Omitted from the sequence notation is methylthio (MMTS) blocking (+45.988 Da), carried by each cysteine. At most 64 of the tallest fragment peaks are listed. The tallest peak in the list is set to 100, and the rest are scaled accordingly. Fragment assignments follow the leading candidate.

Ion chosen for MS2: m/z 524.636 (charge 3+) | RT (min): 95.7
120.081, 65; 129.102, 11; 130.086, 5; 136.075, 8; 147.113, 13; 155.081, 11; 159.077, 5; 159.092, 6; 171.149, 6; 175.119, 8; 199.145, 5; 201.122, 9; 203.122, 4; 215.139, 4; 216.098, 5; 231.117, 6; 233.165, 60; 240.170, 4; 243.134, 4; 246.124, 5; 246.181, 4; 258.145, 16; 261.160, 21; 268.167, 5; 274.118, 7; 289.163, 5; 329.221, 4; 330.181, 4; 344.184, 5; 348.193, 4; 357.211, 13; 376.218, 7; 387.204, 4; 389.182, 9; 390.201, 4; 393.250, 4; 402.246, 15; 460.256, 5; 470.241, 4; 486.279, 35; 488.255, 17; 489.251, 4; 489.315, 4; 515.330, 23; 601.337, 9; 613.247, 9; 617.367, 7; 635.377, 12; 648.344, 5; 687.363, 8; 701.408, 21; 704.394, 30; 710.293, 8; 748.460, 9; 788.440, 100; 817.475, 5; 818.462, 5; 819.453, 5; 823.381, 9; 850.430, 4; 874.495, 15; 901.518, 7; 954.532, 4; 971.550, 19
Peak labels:
mz,ion
147.113,y1
376.218,y3
617.367,y5
704.394,y6
817.475,y7
874.495,y8
971.550,y9
486.279,y9^2+
159.077,b2
258.145,b3
357.211,b4
488.255,b5
601.337,b6
129.102,y1-H2O
130.086,y1-NH3
687.363,y6-NH3
344.184,y6-NH3^2+
954.532,y9-NH3
470.241,b5-H2O
329.221,a4
460.256,a5
268.167,int(IPG)
330.181,int(VVM)
387.204,int(GVVM)
Sequence: TGVVMIPGISQLTQK
Chance of being right: 99%
Not ruled out: none found
PTMs: none; Monoisotopic mass: 1570.8753 Da; Matched intensity: 33%; Cleavages seen: 11 of 14; Observed mass: 1570.886 Da
Likely interfering peptide: FLSWILNR [z=2] - y1 175.119, b2 261.160, y2 289.163, b3 348.193, y3 402.246, y4 515.330, y5 701.408, y6 788.440, y7 901.518

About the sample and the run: In terms of species, the sample is from Rattus norvegicus. The protease here was trypsin. Instrument = Orbitrap Exploris 480; fragmentation = HCD.